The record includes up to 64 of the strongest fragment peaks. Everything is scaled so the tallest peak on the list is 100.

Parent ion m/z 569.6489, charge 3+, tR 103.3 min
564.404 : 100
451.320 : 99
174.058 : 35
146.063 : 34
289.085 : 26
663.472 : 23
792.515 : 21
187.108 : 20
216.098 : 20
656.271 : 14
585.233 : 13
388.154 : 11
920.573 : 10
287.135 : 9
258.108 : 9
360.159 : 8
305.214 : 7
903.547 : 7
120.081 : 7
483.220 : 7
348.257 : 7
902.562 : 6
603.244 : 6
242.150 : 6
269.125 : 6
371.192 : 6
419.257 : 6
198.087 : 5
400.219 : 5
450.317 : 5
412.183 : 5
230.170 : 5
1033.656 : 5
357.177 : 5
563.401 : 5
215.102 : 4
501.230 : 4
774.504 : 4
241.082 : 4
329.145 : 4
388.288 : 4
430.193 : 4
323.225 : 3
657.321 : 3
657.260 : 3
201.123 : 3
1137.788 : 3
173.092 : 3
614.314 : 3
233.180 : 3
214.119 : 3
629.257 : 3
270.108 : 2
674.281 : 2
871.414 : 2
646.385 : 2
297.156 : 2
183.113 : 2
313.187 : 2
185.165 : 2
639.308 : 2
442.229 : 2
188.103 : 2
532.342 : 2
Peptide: (ac)-MDVNTALQEVLK(tmtpro) (confidence 99%)
Mods: acetylation on the N-terminus and a TMTpro tag on K12
Theoretical neutral mass: 1705.9245 Da
Precursor error: +0.2 ppm
Matched intensity: 85%
Cleavages seen: 10 of 11
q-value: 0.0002
Order not fixed by the main ion series: N4-T5
Assignments: 564.404 = y2; 451.320 = y1; 174.058 = b1; 146.063 = a1; 289.085 = b2; 663.472 = y3; 792.515 = y4; 187.108 = DV-CO internal; 216.098 = NT internal; 656.271 = b6-H2O; 585.233 = b5-H2O; 388.154 = b3; 920.573 = y5; 287.135 = NTA internal; 258.108 = QE internal; 360.159 = a3; 305.214 = cleaved tag; 903.547 = y5-NH3; 902.562 = y5-H2O; 603.244 = b5; 242.150 = LQ internal; 269.125 = NTA-H2O internal; 371.192 = LQE internal; 198.087 = NT-H2O internal; 400.219 = NTAL internal; 1033.656 = y6; 357.177 = QEV internal; 215.102 = DV internal; 774.504 = y4-H2O; 329.145 = DVN internal; 430.193 = DVNT internal; 657.260 = b6-NH3; 173.092 = TA internal; 214.119 = VN internal; 674.281 = b6; 313.187 = ALQ internal; 442.229 = ALQE internal; 188.103 = NT-CO internal

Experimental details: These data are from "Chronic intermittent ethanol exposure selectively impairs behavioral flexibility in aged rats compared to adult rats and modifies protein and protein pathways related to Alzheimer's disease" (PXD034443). Material from Rattus norvegicus was analysed. Experimental condition: material: hippocampus; time: aged (70 weeks old at start); tmt mix: ethanol gavage and water gavage rats; fraction: 22. Peptides were generated by digestion with trypsin. Instrument | Q Exactive HF.